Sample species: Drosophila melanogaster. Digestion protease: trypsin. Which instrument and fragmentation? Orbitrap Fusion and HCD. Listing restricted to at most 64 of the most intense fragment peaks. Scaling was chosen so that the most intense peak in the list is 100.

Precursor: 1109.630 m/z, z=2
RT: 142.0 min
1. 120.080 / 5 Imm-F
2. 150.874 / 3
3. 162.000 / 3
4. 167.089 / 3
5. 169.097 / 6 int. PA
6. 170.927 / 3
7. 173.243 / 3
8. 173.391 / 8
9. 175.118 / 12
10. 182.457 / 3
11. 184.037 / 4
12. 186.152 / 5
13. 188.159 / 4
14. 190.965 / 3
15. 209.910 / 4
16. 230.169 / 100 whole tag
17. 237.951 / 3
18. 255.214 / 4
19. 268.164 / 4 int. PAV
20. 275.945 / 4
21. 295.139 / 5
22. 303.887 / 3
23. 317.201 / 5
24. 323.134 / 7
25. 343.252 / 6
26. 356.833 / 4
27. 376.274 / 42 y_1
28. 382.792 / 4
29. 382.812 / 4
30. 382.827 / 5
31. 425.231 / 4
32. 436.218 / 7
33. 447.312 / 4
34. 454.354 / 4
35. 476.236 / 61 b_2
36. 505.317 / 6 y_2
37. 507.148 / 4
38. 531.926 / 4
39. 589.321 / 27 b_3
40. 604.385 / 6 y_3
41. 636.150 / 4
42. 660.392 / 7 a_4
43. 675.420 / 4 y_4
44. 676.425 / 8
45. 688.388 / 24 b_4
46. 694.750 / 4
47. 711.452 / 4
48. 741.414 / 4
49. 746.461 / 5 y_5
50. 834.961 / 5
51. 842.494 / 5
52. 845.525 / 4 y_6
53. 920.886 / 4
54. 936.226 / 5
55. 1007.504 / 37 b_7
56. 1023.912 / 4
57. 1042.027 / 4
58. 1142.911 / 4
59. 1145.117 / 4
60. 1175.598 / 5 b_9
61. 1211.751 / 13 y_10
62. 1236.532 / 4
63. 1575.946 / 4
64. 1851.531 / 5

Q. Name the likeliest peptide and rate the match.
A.
#1 (tmt)-MDLVFGDPAVVVAAVEK(tmt) (99%)